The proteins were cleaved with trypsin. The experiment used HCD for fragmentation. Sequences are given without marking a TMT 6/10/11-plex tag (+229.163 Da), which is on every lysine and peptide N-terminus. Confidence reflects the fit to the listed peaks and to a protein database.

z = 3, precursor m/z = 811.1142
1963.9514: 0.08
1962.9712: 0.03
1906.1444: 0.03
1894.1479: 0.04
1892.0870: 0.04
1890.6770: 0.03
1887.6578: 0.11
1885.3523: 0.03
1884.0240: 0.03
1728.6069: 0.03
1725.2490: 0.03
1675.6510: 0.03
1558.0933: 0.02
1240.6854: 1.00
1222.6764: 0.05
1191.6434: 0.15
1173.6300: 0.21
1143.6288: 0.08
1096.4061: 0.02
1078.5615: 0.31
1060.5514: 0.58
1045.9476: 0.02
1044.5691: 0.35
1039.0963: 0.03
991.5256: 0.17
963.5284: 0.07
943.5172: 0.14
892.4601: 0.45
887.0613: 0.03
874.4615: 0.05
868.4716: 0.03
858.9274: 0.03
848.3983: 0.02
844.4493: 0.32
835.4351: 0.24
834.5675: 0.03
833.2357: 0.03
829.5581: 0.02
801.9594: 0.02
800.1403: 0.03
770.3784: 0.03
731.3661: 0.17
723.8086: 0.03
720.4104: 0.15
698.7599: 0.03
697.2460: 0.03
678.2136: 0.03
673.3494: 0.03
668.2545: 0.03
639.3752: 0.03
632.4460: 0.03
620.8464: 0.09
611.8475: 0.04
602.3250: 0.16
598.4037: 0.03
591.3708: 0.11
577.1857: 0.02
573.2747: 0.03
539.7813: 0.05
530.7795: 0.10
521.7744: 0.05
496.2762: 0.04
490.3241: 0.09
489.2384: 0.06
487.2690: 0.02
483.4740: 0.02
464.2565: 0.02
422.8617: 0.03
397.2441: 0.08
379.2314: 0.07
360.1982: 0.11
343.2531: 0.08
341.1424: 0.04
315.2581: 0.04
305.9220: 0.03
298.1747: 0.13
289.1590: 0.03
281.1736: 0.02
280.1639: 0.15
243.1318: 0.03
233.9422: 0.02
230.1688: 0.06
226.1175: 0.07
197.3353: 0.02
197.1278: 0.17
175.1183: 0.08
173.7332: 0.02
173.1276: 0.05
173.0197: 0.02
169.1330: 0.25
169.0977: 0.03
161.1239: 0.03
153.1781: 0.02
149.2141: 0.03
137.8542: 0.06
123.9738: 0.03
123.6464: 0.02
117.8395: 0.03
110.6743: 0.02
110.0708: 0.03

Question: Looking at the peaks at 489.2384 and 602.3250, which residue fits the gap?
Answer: Spacing 113.0866 -> leucine or isoleucine (L/I), residue mass 113.0841.

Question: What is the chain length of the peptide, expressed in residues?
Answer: 20 residues long.

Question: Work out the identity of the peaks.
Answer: 169.1330 internal PV-CO, 175.1183 y1, 197.1278 internal PV, 230.1688 intact tag, 243.1318 internal IE, 280.1639 internal SIP-H2O, 289.1590 y2, 298.1747 internal SIP, 315.2581 a1, 343.2531 b1, 360.1982 y3, 397.2441 internal VSIP, 489.2384 y4, 490.3241 b2, 591.3708 b3, 602.3250 y5, 620.8464 y11(2+), 720.4104 b4, 731.3661 y6, 835.4351 b5, 844.4493 y7, 892.4601 b6, 943.5172 y8, 963.5284 a7, 991.5256 b7, 1044.5691 y9, 1060.5514 b8-H2O, 1078.5615 b8, 1143.6288 y10, 1173.6300 b9-H2O, 1191.6434 b9, 1222.6764 y11-H2O, 1240.6854 y11

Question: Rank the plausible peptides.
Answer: {"IFTEDGVSIPVTVIEIEANR": "fairly confident"}

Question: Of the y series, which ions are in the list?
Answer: y1, y2, y3, y4, y5, y6, y7, y8, y9, y10 and y11.

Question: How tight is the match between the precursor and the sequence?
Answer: The theoretical m/z is 811.1142, which gives an error of -0.1 ppm.

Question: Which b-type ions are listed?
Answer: b1, b2, b3, b4, b5, b6, b7, b8 and b9.